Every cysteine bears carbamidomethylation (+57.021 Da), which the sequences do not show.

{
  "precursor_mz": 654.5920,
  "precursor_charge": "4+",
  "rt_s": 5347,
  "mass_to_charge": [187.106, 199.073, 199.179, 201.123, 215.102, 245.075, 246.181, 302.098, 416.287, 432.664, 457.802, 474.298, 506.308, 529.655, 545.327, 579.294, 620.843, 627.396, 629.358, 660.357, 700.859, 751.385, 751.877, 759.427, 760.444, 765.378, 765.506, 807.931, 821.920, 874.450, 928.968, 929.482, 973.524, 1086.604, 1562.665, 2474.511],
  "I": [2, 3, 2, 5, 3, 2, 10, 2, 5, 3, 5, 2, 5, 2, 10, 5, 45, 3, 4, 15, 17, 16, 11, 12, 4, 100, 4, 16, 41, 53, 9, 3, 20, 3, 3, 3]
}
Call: LRPFLLRDGGDCELVDVDEGIVK - 0.99
Modified residues: only the fixed ones
Calculated mass: 2614.3425 Da
Precursor error: -1.4 ppm
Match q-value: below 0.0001
Protein match: Putative nitrogen fixation protein YutI (yutI, O32119)
Taxon: Bacillus subtilis
Annotation: int. VD-CO (187.11), int. VD (215.10), int. DE (245.08), y2 (246.18), int. DEG (302.10), y4 (416.29), b8²⁺ (506.31), y5 (545.33), b11²⁺ (620.84), b5 (627.40), y6 (660.36), b12²⁺ (700.86), y7 (759.43), b13²⁺ (765.38), b14²⁺ (821.92), y8 (874.45), b16²⁺ (928.97), y9 (973.52), y10 (1086.60)

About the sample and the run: The study's record names Escherichia coli and Bacillus subtilis subsp. subtilis 6051-HGW. The sample: strain: ATCC 6051; material: cells; medium: Bacillus minimal medium with glucose; treatment: glucose-2-13C labeling; dose: 0% 13C2 glucose (natural abundance). Digestion was done with trypsin. Measured on Q Exactive Plus (HCD).